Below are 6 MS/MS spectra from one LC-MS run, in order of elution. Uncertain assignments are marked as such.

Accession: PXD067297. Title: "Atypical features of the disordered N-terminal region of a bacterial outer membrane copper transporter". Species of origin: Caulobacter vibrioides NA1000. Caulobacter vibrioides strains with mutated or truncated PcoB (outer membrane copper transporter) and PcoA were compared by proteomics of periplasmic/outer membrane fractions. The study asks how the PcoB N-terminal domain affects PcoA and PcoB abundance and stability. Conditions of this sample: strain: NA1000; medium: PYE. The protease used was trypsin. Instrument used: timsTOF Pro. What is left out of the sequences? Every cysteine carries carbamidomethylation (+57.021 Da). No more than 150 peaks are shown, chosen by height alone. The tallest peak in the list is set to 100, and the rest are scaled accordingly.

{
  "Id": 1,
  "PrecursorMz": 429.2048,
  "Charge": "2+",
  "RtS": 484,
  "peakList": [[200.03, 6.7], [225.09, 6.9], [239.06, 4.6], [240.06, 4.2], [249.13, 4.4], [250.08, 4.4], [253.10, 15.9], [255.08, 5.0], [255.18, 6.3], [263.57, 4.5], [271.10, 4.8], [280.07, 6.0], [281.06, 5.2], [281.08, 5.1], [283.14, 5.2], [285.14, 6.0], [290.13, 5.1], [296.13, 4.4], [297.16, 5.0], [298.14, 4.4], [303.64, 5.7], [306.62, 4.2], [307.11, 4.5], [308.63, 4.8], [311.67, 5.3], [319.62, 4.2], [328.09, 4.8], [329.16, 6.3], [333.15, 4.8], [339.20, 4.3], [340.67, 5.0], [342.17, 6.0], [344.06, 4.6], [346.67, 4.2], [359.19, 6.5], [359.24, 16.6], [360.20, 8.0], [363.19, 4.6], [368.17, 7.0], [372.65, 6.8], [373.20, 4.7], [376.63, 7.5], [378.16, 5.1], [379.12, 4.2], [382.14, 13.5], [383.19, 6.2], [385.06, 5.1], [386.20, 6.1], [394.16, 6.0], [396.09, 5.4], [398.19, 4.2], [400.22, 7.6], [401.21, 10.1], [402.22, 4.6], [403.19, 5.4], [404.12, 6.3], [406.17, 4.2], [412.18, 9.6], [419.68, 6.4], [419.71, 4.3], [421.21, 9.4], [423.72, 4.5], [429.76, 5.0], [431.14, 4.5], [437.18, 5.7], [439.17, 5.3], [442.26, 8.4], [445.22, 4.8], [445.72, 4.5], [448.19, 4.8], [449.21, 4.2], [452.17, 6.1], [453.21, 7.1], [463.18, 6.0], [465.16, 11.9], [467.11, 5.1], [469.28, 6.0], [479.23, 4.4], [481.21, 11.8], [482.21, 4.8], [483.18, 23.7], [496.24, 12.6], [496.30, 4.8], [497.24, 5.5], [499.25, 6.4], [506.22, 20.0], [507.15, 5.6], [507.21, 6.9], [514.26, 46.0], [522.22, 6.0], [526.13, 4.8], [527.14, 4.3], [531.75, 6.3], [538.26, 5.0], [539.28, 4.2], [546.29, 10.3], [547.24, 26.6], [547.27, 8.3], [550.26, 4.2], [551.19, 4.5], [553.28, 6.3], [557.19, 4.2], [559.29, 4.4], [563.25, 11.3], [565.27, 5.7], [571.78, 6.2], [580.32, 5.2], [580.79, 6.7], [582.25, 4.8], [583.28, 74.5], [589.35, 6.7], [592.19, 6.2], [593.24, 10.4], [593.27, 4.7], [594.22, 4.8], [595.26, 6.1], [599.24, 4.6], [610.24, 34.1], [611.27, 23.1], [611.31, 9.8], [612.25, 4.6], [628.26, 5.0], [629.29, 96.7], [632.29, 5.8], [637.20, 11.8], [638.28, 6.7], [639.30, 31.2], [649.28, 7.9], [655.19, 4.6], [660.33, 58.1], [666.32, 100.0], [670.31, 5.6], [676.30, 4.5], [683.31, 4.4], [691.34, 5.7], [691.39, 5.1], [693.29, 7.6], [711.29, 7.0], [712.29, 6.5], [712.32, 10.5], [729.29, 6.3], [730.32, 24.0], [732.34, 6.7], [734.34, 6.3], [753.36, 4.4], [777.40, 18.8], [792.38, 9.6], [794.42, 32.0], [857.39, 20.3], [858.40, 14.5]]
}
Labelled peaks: 359.19: y3-H2O; 453.21: a4; 481.21: b4; 482.21: b4 13C; 496.24: y4-H2O; 497.24: y4-H2O 13C; 514.26: y4; 582.25: a5; 610.24: b5; 611.27: y5-H2O; 629.29: y5; 693.29: b6-H2O; 711.29: b6
Candidate sequences:
* DLDHETK [95%]
Theoretical neutral mass: 856.3927 Da; Precursor error: +2.8 ppm; Measured neutral mass: 856.395 Da

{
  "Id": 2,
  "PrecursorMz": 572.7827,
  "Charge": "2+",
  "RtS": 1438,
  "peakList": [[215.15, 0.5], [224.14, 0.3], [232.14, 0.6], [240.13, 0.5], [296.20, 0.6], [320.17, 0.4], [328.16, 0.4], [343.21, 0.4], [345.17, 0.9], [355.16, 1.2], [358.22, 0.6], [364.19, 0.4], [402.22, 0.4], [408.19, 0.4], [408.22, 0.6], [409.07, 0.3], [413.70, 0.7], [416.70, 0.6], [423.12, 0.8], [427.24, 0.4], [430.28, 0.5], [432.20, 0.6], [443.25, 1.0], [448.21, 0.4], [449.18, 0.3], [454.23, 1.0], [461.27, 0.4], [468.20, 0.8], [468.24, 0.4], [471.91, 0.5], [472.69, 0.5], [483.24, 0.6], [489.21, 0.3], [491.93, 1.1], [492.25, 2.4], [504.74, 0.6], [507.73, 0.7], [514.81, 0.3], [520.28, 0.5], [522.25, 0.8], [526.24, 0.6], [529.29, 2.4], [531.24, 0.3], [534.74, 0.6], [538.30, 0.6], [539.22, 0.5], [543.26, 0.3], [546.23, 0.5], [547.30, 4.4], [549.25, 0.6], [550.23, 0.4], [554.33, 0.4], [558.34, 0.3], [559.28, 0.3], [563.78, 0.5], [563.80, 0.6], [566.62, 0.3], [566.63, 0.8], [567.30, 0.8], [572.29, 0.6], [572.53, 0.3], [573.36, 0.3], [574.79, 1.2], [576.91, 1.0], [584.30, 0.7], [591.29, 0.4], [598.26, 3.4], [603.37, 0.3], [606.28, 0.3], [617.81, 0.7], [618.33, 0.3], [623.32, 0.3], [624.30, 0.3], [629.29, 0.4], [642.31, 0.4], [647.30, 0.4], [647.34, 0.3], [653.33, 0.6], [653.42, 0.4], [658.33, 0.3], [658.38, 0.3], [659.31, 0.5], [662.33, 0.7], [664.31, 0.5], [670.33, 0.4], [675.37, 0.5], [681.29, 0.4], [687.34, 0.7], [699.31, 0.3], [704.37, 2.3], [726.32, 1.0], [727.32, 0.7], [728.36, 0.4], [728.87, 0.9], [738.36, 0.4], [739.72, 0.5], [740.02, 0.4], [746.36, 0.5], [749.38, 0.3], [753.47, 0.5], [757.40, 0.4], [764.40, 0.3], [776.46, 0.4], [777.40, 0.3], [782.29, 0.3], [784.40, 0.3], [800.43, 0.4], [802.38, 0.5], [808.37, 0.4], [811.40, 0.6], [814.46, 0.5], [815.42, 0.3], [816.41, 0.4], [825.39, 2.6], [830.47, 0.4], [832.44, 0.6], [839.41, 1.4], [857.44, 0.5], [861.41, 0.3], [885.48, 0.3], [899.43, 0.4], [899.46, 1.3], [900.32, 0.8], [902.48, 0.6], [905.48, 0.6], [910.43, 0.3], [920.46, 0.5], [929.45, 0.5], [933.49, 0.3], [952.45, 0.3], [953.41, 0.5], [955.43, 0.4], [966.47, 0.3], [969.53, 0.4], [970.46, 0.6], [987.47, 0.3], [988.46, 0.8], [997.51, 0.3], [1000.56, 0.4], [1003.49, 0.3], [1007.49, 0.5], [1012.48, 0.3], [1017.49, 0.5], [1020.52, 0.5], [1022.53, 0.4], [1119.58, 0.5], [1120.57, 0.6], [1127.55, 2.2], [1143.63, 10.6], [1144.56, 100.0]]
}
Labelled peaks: 320.17: b2; 402.22: y3-NH3; 483.24: b3; 529.29: y4-H2O; 547.30: y4; 563.78: precursor-H2O^2; 598.26: b4; 662.33: y5; 726.32: b5; 727.32: b5 13C; 808.37: y6-NH3; 825.39: y6; 839.41: b6; 952.45: b7-H2O; 953.41: b7-NH3; 970.46: b7; 1144.56: precursor
Candidate sequences:
* YRYDQLMR [90%]
Theoretical neutral mass: 1143.5495 Da; Precursor error: +1.2 ppm; Measured neutral mass: 1143.551 Da

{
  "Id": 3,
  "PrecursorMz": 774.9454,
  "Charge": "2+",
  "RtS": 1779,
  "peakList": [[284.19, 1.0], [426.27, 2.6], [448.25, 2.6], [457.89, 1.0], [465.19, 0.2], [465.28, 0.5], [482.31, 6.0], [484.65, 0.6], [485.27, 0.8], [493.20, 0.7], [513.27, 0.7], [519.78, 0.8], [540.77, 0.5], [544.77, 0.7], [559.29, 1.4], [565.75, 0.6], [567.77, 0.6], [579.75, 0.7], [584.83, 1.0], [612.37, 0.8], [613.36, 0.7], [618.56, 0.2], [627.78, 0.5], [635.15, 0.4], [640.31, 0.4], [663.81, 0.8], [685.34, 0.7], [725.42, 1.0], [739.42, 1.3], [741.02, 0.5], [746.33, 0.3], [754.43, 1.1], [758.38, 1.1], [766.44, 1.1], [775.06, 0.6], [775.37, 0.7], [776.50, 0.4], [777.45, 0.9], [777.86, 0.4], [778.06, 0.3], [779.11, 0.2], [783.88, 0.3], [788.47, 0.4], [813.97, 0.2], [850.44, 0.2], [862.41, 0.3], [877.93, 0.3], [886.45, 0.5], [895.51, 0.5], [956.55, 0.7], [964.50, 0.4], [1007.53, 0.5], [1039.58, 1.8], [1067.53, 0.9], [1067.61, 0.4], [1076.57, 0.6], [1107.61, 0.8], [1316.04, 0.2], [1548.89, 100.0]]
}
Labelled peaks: 426.27: b5; 448.25: y8^2; 465.28: y4-NH3; 482.31: y4; 725.42: b8; 766.44: precursor-NH3^2; 895.51: y8; 1007.53: y9-NH3; 1548.89: precursor
Candidate sequences:
* VAAALVEAGREPPLR [60%]
Measured neutral mass: 1547.876 Da

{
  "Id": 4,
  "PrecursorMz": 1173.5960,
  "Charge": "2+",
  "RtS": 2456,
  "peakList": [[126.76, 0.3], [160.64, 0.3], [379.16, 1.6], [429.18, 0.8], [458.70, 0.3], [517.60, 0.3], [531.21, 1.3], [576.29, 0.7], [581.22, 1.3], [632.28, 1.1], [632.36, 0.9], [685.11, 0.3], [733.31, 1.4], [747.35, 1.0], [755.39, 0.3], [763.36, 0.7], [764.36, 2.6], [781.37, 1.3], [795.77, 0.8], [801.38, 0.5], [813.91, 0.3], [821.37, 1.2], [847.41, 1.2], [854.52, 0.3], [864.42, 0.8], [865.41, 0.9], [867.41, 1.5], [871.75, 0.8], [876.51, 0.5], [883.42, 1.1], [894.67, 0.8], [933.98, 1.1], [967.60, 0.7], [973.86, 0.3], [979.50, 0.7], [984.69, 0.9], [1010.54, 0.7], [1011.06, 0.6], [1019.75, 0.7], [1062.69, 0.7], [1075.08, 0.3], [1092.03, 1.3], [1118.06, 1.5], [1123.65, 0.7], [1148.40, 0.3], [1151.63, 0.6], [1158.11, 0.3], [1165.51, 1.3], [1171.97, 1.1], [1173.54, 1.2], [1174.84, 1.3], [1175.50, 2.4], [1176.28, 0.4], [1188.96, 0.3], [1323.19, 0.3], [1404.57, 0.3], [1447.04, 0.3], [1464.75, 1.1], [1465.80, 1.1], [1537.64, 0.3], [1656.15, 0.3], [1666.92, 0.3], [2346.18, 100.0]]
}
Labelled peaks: 379.16: b3; 632.36: y6; 763.36: b7-H2O; 764.36: b7-NH3; 781.37: b7; 801.38: b14^2; 864.42: b8-H2O; 865.41: b8-NH3; 933.98: y17^2; 1092.03: b20-NH3^2; 1123.65: y10; 1464.75: y13; 2346.18: precursor
Candidate sequences:
* NYTTSTLTPDEIHQLGLDTVK [60%]
Measured neutral mass: 2345.177 Da

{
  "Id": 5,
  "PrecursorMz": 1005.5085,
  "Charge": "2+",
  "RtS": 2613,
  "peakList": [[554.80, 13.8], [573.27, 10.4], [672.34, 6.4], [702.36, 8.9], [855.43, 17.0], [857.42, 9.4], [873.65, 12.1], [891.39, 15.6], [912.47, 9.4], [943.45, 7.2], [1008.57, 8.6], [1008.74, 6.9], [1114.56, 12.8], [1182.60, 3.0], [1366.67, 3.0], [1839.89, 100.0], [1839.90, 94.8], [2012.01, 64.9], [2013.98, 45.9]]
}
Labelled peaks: 672.34: b6; 855.43: y8; 943.45: b9; 1182.60: y11; 1839.90: y17
Candidate sequences:
* VAPEFQGVDVLTTASYANK [90%]
Theoretical neutral mass: 2009.0106 Da; Precursor error: -4.0 ppm; Measured neutral mass: 2009.002 Da

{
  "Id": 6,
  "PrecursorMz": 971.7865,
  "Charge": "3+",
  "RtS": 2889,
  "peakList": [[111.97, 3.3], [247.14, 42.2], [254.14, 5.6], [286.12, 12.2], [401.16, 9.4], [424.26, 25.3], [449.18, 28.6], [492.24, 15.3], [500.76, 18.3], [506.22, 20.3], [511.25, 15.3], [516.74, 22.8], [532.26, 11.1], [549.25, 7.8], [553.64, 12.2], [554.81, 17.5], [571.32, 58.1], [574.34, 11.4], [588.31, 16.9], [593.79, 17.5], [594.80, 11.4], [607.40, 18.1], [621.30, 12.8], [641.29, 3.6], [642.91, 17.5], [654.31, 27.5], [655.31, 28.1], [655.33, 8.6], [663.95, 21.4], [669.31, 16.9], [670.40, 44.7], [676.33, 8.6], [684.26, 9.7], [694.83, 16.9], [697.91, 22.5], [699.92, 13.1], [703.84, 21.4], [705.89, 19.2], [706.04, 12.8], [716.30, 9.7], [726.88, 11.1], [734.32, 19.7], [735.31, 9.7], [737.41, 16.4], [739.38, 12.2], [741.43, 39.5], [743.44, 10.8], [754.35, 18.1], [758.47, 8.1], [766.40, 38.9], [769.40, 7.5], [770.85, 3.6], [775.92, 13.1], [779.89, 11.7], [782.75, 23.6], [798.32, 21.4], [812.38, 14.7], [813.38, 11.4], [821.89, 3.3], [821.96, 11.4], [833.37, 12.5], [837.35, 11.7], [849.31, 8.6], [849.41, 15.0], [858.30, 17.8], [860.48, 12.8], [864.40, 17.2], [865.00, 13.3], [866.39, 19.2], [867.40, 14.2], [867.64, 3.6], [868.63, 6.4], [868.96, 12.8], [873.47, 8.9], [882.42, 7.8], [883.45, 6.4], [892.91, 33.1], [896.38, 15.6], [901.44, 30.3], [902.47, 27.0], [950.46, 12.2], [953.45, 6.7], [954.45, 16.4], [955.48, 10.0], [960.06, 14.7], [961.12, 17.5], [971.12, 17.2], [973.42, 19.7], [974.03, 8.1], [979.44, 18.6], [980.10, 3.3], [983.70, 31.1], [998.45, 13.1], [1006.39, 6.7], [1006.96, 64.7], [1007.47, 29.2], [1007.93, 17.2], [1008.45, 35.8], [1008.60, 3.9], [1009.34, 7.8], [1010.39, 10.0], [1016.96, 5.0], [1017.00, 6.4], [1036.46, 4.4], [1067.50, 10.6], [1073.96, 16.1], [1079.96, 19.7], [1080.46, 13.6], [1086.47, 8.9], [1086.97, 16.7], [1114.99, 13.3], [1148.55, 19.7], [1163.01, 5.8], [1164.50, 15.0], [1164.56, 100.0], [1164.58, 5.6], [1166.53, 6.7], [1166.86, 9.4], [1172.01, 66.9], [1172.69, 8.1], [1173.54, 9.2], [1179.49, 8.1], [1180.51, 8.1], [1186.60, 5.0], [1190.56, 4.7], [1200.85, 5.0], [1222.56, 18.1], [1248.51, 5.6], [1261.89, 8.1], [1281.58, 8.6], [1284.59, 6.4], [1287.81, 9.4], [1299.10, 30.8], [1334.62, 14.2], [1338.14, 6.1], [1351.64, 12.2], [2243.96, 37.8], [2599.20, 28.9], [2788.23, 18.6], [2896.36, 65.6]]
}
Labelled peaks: 247.14: b2; 286.12: int PMG; 424.26: int PGVVA; 511.25: int PNADI; 571.32: b6; 654.31: y6; 670.40: b7; 741.43: b8; 754.35: y14^2; 864.40: y16^2; 873.47: a9; 882.42: y8; 883.45: b9-H2O; 892.91: y17^2; 901.44: b9; 953.45: y9; 998.45: y19-NH3^2; 1006.96: y19^2; 1007.47: y19^2 13C; 1067.50: y10; 1086.97: y20^2; 1163.01: y22-H2O^2; 1164.56: y11; 1172.01: y22^2; 2243.96: y21
Candidate sequences:
* FVAPGVVACPMGYGLDDPNADIYGDTAK [90%]
Theoretical neutral mass: 2912.3361 Da; Precursor error: +0.5 ppm; Measured neutral mass: 2912.338 Da